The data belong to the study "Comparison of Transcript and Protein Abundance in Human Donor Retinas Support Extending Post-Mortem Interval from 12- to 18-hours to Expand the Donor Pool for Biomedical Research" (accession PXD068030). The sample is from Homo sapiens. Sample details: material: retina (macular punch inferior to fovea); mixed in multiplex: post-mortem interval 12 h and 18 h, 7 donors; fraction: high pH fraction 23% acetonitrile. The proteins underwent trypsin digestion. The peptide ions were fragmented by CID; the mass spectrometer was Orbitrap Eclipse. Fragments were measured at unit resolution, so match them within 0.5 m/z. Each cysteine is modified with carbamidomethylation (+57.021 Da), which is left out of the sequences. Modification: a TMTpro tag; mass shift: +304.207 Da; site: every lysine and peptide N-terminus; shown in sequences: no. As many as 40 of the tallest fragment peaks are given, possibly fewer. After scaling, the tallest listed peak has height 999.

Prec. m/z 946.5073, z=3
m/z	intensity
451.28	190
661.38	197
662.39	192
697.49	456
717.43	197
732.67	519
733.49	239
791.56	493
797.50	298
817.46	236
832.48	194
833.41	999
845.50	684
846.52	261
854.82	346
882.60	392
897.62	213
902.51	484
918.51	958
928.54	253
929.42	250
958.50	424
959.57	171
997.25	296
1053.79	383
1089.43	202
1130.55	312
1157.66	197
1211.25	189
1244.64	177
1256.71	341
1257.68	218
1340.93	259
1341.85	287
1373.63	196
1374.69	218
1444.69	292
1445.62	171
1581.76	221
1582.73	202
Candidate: LGELGAIAQVHAENGDIIAQEQTR - very high, 99%
PTMs: only the fixed ones; Elemental formula: C115[13C]7H202N34[15N]2O41; Calculated mass: 2836.5004 Da; Matched intensity: 56%; Bond coverage: 10 of 23; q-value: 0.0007; Species: Homo sapiens; Order not fixed by the main ion series: L1-L4, G5-Q9, G15-D16, Q20-R24
Fragment assignments: 661.38 = y5, 958.50 = y8, 1130.55 = y10, 1244.64 = y11, 1373.63 = y12, 1444.69 = y13, 1581.76 = y14, 791.56 = y14++, 717.43 = b4, 1157.66 = b9, 1256.71 = b10, 697.49 = b11++, 732.67 = b12++, 797.50 = b13++, 854.82 = b14++, 1053.79 = b18++, 1089.43 = b19++, 817.46 = a6, 845.50 = b6 or y7, 997.25 = b17++ or y18++, 959.57 = y8 isotope, 1257.68 = b10 isotope, 1445.62 = y13 isotope, 1582.73 = y14 isotope